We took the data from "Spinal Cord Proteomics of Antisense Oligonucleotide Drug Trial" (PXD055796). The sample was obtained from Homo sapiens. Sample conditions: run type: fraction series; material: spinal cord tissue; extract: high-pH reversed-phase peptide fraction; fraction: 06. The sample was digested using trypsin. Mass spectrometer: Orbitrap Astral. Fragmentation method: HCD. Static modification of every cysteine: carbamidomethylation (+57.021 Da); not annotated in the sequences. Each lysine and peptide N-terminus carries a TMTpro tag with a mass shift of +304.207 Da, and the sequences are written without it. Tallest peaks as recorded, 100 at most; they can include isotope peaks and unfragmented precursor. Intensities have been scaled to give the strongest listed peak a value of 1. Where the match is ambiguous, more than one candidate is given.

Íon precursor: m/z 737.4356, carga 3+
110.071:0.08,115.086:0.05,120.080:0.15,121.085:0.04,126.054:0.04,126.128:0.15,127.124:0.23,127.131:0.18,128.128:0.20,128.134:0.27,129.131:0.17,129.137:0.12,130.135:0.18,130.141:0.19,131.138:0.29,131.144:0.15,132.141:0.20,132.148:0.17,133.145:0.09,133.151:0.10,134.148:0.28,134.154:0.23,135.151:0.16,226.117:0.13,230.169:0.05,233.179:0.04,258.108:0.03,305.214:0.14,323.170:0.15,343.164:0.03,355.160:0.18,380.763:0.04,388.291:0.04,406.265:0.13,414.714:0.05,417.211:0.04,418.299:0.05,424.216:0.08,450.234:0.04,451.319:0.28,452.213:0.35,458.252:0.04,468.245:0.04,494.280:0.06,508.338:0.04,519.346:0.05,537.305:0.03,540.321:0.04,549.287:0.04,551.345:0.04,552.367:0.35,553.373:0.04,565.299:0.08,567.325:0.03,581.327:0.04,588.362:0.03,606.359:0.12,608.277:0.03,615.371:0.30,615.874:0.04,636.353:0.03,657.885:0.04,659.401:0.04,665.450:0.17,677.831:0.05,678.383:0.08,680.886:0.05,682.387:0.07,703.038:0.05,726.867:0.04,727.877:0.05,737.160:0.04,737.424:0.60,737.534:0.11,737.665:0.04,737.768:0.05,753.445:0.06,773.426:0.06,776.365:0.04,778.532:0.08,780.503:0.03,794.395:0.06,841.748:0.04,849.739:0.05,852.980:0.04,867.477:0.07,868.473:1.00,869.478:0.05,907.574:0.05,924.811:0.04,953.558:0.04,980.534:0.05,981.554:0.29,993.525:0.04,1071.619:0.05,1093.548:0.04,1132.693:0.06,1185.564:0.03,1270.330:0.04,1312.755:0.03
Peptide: TISFDIPPQEILTK
Certainty: 99%
Theoretical neutral mass: 2209.2855 Da
Error: -0.2 ppm
Share of listed intensity explained: 72%
Backbone bonds with an ion: 11 of 13
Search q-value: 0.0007
Protein match: Stomatin (STOM, P27105)
Residues the ladder does not order: S3-F4, P8-Q9
Labelled peaks: imm. F 120.08, tag reporter 126.13, tag reporter 127.12, tag reporter 127.13, tag reporter 128.13, tag reporter 128.13, tag reporter 129.13, tag reporter 129.14, tag reporter 130.14, tag reporter 130.14, tag reporter 131.14, tag reporter 131.14, tag reporter 132.14, tag reporter 132.15, tag reporter 133.15, tag reporter 133.15, tag reporter 134.15, tag reporter 134.15, tag reporter 135.15, int PQ 226.12, int QE 258.11, whole tag 305.21, int PPQ 323.17, int PQE 355.16, y4-H2O++ 380.76, b1 406.27, y1 451.32, int PPQE 452.21, int PQEI 468.25, b2 519.35, y2 552.37, y2 isotope 553.37, int PPQEI 565.30, int PQEIL 581.33, b3-H2O 588.36, y8++ 615.37, y8++ isotope 615.87, y3 665.45, int PPQEIL 678.38, b4 753.45, y4 778.53, b5 868.47, b5 isotope 869.48, y5 907.57, a6 953.56, b6 981.55, y7 1132.69